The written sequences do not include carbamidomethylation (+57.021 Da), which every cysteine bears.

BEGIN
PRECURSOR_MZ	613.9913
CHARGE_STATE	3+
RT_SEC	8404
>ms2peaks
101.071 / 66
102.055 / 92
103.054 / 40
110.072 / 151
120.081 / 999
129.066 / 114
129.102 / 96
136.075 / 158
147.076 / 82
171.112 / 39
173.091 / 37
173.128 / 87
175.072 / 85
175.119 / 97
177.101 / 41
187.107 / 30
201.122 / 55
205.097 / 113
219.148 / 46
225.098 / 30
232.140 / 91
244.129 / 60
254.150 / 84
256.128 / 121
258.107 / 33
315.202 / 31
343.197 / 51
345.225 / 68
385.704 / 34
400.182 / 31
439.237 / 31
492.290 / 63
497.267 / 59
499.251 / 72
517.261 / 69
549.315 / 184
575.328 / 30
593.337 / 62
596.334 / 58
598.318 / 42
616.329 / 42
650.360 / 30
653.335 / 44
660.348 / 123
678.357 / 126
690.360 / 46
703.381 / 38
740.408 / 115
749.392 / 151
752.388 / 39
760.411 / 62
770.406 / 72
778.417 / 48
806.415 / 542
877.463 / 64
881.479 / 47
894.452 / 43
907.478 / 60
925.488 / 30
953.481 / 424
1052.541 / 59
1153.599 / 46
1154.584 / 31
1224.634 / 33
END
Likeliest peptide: SSVSGVVATVFGAT[Formyl]GFLGR [0.90]
PTMs: formylation on T14
Molecular formula: C82H130N22O26
Theoretical neutral mass: 1838.9527 Da
Precursor error: -0.3 ppm
Intensity explained: 74%
Cleavages seen: 15 of 18
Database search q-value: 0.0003
Protein: NADH dehydrogenase [ubiquinone] 1 alpha subcomplex subunit 9, mitochondrial (Ndufa9, Q9DC69)
Ion assignments: 175.119 [y1] | 232.140 [y2] | 345.225 [y3] | 492.290 [y4] | 549.315 [y5] | 678.357 [y6] | 749.392 [y7] | 806.415 [y8] | 953.481 [y9] | 1052.541 [y10] | 1153.599 [y11] | 1224.634 [y12] | 740.408 [y15²⁺] | 175.072 [b2] | 517.261 [b6] | 616.329 [b7] | 660.348 [y6-H2O] | 703.381 [y14-NH3²⁺] | 256.128 [b3-H2O] | 400.182 [b5-H2O] | 499.251 [b6-H2O] | 598.318 [b7-H2O] | 770.406 [b9-H2O] | 147.076 [a2] | 101.071 [GA-CO internal] | 129.066 [GA internal] | 171.112 [VA internal] | 173.091 [AT internal] | 173.128 [TV-CO internal] | 177.101 [FG-CO internal] | 187.107 [SV internal] | 201.122 [TV internal] | 205.097 [FG internal] | 244.129 [VSG internal] | 258.107 [GAT[Formyl] internal] | 343.197 [VSGV internal] | 120.081 [immonium F]

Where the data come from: Taxonomy: Mus musculus. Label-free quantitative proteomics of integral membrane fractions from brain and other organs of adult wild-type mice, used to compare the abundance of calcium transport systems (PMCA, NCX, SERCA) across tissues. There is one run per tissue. Conditions of this sample: genotype: wild type; material: heart; extract: integral membrane fraction (carbonate-extracted); time: adult. Proteins were subjected to digestion with trypsin.